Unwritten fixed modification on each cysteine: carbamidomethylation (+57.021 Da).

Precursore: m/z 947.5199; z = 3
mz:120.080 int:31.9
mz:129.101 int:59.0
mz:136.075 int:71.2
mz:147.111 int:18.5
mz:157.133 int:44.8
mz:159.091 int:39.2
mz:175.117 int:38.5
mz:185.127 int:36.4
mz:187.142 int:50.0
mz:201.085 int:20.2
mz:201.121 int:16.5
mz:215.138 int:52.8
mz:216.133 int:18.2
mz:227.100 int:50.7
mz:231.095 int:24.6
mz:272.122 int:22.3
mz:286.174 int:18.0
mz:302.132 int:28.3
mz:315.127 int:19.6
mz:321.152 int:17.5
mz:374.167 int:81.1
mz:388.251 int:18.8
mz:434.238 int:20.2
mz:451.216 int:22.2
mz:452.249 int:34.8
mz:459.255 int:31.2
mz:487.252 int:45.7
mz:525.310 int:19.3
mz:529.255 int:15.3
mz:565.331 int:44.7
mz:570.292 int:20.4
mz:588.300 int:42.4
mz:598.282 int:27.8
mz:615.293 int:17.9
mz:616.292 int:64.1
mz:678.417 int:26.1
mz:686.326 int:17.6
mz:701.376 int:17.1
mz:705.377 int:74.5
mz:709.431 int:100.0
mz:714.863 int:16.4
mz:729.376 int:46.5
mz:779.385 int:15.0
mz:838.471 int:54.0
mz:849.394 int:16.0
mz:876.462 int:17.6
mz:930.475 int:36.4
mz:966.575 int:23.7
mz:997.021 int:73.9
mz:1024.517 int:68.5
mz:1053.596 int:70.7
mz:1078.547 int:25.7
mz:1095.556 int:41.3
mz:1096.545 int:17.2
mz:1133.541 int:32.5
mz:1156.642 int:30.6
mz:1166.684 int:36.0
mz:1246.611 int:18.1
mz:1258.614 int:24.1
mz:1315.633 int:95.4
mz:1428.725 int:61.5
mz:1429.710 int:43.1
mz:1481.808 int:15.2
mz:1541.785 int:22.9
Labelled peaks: imm. Y (136.075), y1 (175.117), a2 (187.142), b2 (215.138), b3 (286.174), internal AQD (315.127), b5 (529.255), b11-NH3^2+ (615.293), y7 (709.431), b13-H2O^2+ (714.863), b14-H2O^2+ (779.385), y8 (838.471), y9 (966.575), y10 (1053.596), b10 (1133.541), y21^2+ (1156.642), y11 (1166.684), b11 (1246.611), b13-H2O (1428.725), b13-NH3 (1429.710), y14 (1481.808)
Putative peptide: TLAQDPSKYEILSEVISKEPLGPAVR
Estimated probability: 90%
Mods: none | Mass error: +1.7 ppm | Bonds covered: 12 of 25 | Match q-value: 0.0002 | Precursor neutral mass: 2839.538 Da | Residues the ladder does not order: T1-L2, Q4-D5, P6-E10, S13-V15, P20-V25
Probable second peptide in the scan: AITEAEAYPGPSLIIGYAPCELHGIAK (3+), giving y1 (147.111), b2 (185.127), y4 (388.251), y5 (525.310), b7 (686.326), b8 (849.394), y9 (1024.517), y10 (1095.556), y11 (1258.614), y12 (1315.633)

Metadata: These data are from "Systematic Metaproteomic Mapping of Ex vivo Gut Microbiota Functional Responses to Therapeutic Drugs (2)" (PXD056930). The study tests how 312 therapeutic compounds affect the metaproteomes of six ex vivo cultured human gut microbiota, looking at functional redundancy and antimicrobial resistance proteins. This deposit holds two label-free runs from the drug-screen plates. Sample details: organism: human gut metagenome; material: feces (ex vivo cultured gut microbiota). Cleaved with trypsin. The instrument was Orbitrap Exploris 480, and the fragmentation method was HCD.